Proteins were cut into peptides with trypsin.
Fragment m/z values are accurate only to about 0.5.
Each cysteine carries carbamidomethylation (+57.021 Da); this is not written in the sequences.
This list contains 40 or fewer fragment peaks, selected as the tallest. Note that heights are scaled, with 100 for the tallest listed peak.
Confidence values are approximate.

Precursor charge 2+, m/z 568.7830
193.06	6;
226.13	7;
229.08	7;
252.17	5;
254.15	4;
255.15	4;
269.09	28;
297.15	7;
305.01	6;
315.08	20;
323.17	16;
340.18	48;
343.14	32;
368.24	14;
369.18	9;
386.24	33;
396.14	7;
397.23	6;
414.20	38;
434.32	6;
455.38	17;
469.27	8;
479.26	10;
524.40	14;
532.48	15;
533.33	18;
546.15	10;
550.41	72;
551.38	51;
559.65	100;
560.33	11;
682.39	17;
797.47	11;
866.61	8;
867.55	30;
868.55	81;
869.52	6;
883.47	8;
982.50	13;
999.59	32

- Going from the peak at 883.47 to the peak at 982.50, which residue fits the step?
  Between the peaks lies a gap of 99.03, matching valine (V), for which the residue mass is 99.07.

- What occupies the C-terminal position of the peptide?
  That is lysine (K).

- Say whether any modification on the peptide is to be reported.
  Yes, namely a heavy SILAC label on K10.

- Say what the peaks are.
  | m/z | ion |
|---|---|
| 254.15 | y(2) |
| 368.24 | y(3) |
| 455.38 | y(4) |
| 797.47 | y(7) |
| 868.55 | y(8) |
| 999.59 | y(9) |
| 269.09 | b(2) |
| 340.18 | b(3) |
| 883.47 | b(8) |
| 982.50 | b(9) |
| 252.17 | b(2)-17 |
| 323.17 | b(3)-17 |
| 682.39 | b(6) or y(6) |
| 559.65 | precursor-18^2 |
| 869.52 | y(8) 13C |

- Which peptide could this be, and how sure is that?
  - HMADNISNVK(+8) | firm, 99%

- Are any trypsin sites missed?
  No missed cleavages.

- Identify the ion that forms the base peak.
  You are looking at precursor-18^2 at m/z 559.65, which corresponds to the whole peptide after loss of water.